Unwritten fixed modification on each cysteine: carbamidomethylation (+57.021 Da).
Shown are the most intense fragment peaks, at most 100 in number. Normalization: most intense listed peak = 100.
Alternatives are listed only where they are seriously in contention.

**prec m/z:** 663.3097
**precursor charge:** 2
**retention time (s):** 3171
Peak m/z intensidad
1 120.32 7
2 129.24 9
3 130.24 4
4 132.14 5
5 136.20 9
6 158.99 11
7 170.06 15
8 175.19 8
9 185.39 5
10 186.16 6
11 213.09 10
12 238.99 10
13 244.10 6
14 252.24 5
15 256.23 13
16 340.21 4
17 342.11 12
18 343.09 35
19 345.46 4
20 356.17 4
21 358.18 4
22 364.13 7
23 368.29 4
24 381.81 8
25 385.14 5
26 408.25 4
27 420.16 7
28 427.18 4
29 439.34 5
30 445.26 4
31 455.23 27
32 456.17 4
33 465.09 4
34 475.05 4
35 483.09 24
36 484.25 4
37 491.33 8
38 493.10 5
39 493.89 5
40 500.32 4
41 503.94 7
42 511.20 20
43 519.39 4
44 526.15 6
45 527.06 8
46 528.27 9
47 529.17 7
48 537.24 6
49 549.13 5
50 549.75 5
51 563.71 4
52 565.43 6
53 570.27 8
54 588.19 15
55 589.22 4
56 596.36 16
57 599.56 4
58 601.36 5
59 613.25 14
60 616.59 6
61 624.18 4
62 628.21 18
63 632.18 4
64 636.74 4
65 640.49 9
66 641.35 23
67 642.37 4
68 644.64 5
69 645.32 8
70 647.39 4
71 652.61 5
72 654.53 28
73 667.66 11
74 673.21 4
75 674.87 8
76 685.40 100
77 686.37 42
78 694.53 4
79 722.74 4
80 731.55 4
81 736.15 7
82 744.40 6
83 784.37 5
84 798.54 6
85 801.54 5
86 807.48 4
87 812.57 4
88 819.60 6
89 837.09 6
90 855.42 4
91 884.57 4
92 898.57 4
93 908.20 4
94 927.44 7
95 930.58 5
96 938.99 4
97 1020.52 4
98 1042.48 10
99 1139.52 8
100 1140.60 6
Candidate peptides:
* WPDELPPSGGDR [99%]
Elemental formula: C58H84N16O20; Calculated mass: 1324.6048 Da; Error: +0.1 ppm; Bonds covered: 8 of 11; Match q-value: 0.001; Precursor neutral mass: 1324.605 Da; Order not fixed by the main ion series: S8-D11
Peak annotations: y1 (175.19), a2 (256.23), y7 2+ (343.09), y9-H2O 2+ (455.23), y5 (491.33), a4 (500.32), b4-NH3 (511.20), b4 (528.27), y6 (588.19), y6 isotope (589.22), a5 (613.25), b5 (641.35), b5 isotope (642.37), parent-H2O 2+ (654.53), y7 (685.40), y7 isotope (686.37), y8 (798.54), a7 (807.48), y9 (927.44), y10 (1042.48), y11 (1139.52), y11 isotope (1140.60)

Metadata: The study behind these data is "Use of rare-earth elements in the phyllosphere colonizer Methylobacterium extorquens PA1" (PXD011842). The sample originates from Methylorubrum extorquens PA1. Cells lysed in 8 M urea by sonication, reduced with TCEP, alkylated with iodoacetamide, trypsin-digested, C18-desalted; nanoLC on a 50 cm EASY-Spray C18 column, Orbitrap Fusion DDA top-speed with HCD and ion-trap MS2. Sample conditions: strain: PA1; material: bacterial cells; setting: in planta (Arabidopsis thaliana phyllosphere). Proteins were cut into peptides with trypsin. Fragmentation: HCD; instrument: Orbitrap Fusion. Expect fragment mass errors of up to 0.5 m/z.